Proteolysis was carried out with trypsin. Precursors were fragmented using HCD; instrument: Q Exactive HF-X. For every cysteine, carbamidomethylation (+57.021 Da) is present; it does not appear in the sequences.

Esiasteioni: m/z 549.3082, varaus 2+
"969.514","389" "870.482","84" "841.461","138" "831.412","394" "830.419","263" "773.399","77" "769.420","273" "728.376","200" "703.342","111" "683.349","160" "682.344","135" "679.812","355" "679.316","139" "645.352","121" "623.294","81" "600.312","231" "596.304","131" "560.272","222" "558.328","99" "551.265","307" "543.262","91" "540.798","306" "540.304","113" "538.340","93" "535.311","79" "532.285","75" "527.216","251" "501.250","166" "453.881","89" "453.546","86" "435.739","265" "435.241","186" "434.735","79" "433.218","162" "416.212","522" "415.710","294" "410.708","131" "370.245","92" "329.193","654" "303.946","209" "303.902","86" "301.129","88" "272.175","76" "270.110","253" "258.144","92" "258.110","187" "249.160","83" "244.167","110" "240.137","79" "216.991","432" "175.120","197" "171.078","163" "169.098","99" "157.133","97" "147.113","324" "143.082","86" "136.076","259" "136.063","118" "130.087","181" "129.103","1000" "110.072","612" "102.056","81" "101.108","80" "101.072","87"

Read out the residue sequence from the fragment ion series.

Taking the precursor at m/z 549.3082 with its charge of 2+, we get a neutral mass of 1096.602 Da.

From the C-terminus, the y series, with water plus one proton (19.018) as its origin:
y1 175.120: +156.102 = R
y2 272.175: +97.055 = P
y3 329.193: +57.018 = G
y5 501.250: +172.057 = a gap (could be D + G, in either order)
y6 600.312: +99.062 = V
y7 728.376: +128.064 = Q
y8 841.461: +113.085 = L/I
y(n) 969.514: +128.053 = a gap (could be Q, or A + G, in either order)
Going from the last y ion to the whole peptide (MH+): 128.10 = K

The b ions, taken from the N-terminus, build up from a proton (1.007):
b(n) 370.245: +369.238 = residues left unassigned
b(n) 769.420: +399.175 = residues left unassigned
From the final b ion to the whole peptide (MH+ minus water): 310.18 = residues left unassigned

So far the sequence reads K[128.053]LQV[172.057]GPR, with masses in place of the unread parts. Leu and Ile weigh the same, so both are written L.

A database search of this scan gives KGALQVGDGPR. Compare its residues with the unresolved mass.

128.053: GA, 128.059 by calculation
172.057: GD, 172.048 by calculation
Total: 1096.599 Da calculated, 1096.602 Da from the precursor.

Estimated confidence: confident, 99%
Interpreted peaks: 175.120 (y1), 272.175 (y2), 329.193 (y3), 501.250 (y5), 600.312 (y6), 728.376 (y7), 841.461 (y8), 969.514 (y10), 370.245 (b4), 769.420 (b8), 169.098 (b2-17), 240.137 (b3-17), 101.108 (a1), 540.304 (p-18^2), 540.798 (p-17^2), 270.110 (internal DGP), 101.072 (imm Q)